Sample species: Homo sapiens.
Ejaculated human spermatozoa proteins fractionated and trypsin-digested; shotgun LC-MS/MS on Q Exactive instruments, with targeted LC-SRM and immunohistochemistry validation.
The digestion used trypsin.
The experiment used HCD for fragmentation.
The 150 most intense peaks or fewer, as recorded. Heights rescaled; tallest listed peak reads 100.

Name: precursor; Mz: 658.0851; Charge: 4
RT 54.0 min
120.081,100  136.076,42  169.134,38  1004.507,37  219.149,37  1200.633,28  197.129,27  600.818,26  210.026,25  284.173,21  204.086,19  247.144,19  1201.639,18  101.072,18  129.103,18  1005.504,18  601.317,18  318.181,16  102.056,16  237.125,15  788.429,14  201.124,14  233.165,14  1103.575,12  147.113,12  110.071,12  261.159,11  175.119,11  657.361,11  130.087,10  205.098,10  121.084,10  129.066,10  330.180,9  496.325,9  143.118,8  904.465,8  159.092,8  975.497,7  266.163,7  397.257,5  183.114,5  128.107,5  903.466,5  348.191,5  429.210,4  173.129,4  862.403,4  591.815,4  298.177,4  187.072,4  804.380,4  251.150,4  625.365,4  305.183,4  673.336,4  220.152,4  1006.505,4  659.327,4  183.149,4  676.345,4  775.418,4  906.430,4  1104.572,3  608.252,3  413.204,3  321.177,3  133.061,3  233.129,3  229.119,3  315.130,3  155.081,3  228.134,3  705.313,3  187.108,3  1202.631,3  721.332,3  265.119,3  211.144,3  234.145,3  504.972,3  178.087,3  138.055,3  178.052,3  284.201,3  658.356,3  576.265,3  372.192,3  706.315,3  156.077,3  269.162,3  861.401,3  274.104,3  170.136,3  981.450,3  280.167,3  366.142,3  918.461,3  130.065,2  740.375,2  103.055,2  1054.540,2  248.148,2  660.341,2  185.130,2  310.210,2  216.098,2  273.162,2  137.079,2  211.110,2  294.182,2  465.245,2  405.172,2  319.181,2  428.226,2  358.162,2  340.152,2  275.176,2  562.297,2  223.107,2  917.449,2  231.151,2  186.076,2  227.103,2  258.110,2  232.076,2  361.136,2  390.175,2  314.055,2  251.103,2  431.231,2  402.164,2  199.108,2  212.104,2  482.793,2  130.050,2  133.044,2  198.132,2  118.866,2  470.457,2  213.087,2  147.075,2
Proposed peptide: FVTYSSGEQLFGLPVTDYEVLHK
Certainty: 99%
Close rivals: nothing close
Modifications: none
Elemental formula: C123H181N27O37
Theoretical neutral mass: 2628.3112 Da
Precursor mass error: +0.0 ppm
Share of listed intensity explained: 73%
Protein match: Dynein axonemal heavy chain 8 (DNAH8, Q96JB1)
Precursor neutral mass: 2628.311 Da
Order not fixed by the main ion series: F1-V2, Y4-L13
Marked peaks: y1 = 147.11 | y2 = 284.17 | y3 = 397.26 | y4 = 496.33 | y5 = 625.37 | y6 = 788.43 | y7 = 903.47 | y8 = 1004.51 | y9 = 1103.58 | y10 = 1200.63 | y10 2+ = 600.82 | b2 = 247.14 | b3 = 348.19 | y1-H2O = 129.10 | y1-NH3 = 130.09 | y2-H2O = 266.16 | y10-H2O 2+ = 591.82 | b3-H2O = 330.18 | a2 = 219.15 | int. PV-CO = 169.13 | int. VT-CO = 173.13 | int. VT-H2O = 183.11 | int. LP-CO = 183.15 | int. GE = 187.07 | int. PV = 197.13 | int. VT = 201.12 | int. FG = 205.10 | int. EV-H2O = 211.11 | int. LP = 211.14 | int. YS-CO = 223.11 | int. EV = 229.12 | int. LF-CO = 233.17 | int. TY-CO = 237.13 | int. YS = 251.10 | int. LH = 251.15 | int. EQ = 258.11 | int. LF = 261.16 | int. TY = 265.12 | int. SGE = 274.10 | int. PVT-H2O = 280.17 | int. PVT = 298.18 | int. LPV = 310.21 | int. GEQ = 315.13 | int. LFG = 318.18 | int. SSGE = 361.14 | int. SGEQ = 402.16 | int. PVTD = 413.20 | int. PVTDY = 576.27 | int. PVTDYE = 705.31 | imm. Q = 101.07 | imm. E = 102.06 | imm. H = 110.07 | imm. F = 120.08 | imm. Y = 136.08 | imm. F isotope = 121.08 | imm. Y isotope = 137.08 | int. PV-CO isotope = 170.14 | int. PV isotope = 198.13 | a2 isotope = 220.15 | b2 isotope = 248.15 | y10 2+ isotope = 601.32 | int. PVTDYE isotope = 706.32 | y8 isotope = 1005.50 | y8 2nd isotope = 1006.51 | y9 isotope = 1104.57 | y10 isotope = 1201.64